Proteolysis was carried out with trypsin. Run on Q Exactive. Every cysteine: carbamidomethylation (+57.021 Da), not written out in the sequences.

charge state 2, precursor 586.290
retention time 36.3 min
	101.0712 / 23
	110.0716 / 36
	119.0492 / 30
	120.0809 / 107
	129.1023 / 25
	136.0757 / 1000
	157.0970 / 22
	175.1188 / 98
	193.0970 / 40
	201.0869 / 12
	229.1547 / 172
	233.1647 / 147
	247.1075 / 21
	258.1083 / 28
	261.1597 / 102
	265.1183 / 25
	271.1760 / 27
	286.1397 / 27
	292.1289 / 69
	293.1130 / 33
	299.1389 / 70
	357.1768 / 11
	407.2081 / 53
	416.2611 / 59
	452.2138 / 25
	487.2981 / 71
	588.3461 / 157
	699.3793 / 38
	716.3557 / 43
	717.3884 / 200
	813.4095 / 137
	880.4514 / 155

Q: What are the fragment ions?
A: 175.1188 [y1 +R]; 416.2611 [y4 +GAL]; 487.2981 [y5 +A]; 588.3461 [y6 +T]; 717.3884 [y7 +E]; 880.4514 [y8 +Y]; 292.1289 [b3 +AGY]; 271.1760 [y2-17]; 699.3793 [y7-18]; 101.0712 [a2]; 265.1183 [internal YE-28]; 293.1130 [internal YE]; 136.0757 [imm. Y]

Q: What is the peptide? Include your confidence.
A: AGYYETAGALR (confidence 99%)

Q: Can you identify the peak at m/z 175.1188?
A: Peak at m/z 175.1188, assigned y1: the last residue (R), charge 1+.

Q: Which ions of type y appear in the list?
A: y1, y4, y5, y6, y7 and y8.